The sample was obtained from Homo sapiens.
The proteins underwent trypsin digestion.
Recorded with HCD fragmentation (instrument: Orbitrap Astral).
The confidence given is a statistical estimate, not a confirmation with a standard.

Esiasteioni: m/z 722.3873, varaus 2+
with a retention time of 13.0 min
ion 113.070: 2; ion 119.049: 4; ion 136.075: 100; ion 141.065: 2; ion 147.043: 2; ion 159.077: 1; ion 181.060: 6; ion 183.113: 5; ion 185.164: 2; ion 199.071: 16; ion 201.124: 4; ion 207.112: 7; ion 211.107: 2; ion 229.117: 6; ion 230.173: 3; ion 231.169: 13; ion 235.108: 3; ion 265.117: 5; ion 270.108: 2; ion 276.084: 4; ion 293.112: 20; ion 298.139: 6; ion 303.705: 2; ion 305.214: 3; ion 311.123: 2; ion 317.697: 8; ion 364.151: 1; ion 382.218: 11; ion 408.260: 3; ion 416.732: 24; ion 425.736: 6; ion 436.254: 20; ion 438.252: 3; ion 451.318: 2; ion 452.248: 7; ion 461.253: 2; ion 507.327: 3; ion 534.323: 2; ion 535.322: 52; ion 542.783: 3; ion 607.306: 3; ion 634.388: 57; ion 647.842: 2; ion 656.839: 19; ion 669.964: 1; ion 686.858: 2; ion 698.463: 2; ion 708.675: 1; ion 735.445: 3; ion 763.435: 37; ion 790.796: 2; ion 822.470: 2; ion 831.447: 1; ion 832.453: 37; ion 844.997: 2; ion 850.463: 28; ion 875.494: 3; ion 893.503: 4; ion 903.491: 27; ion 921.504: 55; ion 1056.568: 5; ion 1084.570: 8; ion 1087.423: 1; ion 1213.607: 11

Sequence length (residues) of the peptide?
10 amino acid residues.

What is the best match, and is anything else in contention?
(tmtpro)-MVVESAYEVI, very strong

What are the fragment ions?
136.075 is immonium Y, 141.065 is SA-H2O internal, 159.077 is SA internal, 201.124 is VE-CO internal, 207.112 is AY-CO internal, 211.107 is VE-H2O internal, 229.117 is VE internal, 231.169 is y2, 235.108 is AY internal, 265.117 is YE-CO internal, 293.112 is YE internal, 305.214 is intact tag, 364.151 is AYE internal, 408.260 is a1, 436.254 is b1, 507.327 is a2, 535.322 is b2, 634.388 is b3, 763.435 is b4, 822.470 is a5, 832.453 is b5-H2O, 850.463 is b5, 893.503 is a6, 903.491 is b6-H2O, 921.504 is b6, 1056.568 is a7, 1084.570 is b7, 1213.607 is b8

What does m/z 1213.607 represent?
At m/z 1213.607: b8, corresponding to the first 8 residues (MVVESAYE), charge 1+.

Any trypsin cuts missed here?
No missed sites.